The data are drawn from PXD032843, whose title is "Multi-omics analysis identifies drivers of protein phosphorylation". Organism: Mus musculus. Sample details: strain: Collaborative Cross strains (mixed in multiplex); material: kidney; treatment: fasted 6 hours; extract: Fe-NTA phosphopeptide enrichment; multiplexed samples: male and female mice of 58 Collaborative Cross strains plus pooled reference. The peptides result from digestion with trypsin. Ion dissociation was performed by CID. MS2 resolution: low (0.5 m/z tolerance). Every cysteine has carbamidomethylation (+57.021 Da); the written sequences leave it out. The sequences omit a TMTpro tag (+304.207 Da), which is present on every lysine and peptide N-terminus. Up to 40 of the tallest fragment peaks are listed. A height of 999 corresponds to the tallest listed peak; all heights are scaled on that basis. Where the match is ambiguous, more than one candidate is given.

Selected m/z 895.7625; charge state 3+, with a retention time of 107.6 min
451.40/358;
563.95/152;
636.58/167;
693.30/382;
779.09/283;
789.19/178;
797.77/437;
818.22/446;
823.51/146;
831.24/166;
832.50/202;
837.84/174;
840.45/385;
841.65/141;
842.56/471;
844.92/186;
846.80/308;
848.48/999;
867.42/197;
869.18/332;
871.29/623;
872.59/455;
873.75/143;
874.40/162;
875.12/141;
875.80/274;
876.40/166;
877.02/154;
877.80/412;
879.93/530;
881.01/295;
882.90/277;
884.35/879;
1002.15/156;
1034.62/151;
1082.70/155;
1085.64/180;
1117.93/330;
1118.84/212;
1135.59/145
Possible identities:
1. YFDS(ph)FGDLSSASAIM(ox)GNAK (0.35)
2. YFDSFGDLSSAS(ph)AIM(ox)GNAK (0.25)
3. YFDSFGDLS(ph)SASAIM(ox)GNAK (0.15)
4. YFDSFGDLSS(ph)ASAIM(ox)GNAK (0.10)
The fragments leave the site open.
Measured neutral mass: 2684.266 Da
Matched peaks, taking the likeliest candidate: y1 451.40, y3 636.58, y4 693.30, b11-H2O++ 779.09, b13-H3PO4++ 818.22, y5-NH3 823.51, b12++ 831.24, y5 840.45, y5 isotope 841.65, b14-H3PO4++ 874.40, b17++ 1082.70, b18++ 1117.93